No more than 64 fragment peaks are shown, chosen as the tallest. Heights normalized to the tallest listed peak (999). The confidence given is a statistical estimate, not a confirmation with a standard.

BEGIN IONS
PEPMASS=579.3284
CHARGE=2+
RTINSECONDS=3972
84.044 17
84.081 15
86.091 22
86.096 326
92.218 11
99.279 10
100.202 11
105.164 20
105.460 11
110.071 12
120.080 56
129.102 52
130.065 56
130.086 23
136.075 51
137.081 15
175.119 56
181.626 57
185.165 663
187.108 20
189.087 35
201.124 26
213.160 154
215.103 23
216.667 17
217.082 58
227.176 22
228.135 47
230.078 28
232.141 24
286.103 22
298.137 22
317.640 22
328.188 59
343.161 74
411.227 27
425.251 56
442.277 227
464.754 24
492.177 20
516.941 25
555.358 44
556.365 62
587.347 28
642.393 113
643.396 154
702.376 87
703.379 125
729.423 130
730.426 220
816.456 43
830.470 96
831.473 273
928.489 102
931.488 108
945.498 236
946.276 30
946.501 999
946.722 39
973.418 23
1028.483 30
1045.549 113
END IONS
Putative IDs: {"LVDTSSLPLGR": "99%"}
Chemical formula: C50H88N14O17
Theoretical neutral mass: 1156.6452 Da
Error: -2.5 ppm
Explained intensity: 43%
Bonds covered: 8 of 10
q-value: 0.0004
Measured neutral mass: 1156.642 Da
Specificity: one end was not made by the enzyme
Peaks accounted for: [(86.096, "Imm-L/I"), (175.119, "y1+"), (185.165, "a2+"), (187.108, "int(VD-CO)"), (189.087, "int(TS)"), (201.124, "int(SL)"), (213.160, "b2+"), (215.103, "int(VD)"), (217.082, "int(DT)"), (232.141, "y2+"), (328.188, "b3+"), (411.227, "b4-H2O+"), (425.251, "y4-NH3+"), (442.277, "y4+"), (555.358, "y5+"), (642.393, "y6+"), (729.423, "y7+"), (830.470, "y8+"), (945.498, "y9+")]

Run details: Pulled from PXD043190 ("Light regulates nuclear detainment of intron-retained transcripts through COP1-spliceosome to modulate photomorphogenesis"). Organism(s): Arabidopsis thaliana. The sample: genotype: DCS2 overexpression (YFP tag); treatment: immunoprecipitation bait DCS2 (YFP tag). Proteins were digested with trypsin. Fragmentation by HCD; spectra measured on Orbitrap Fusion.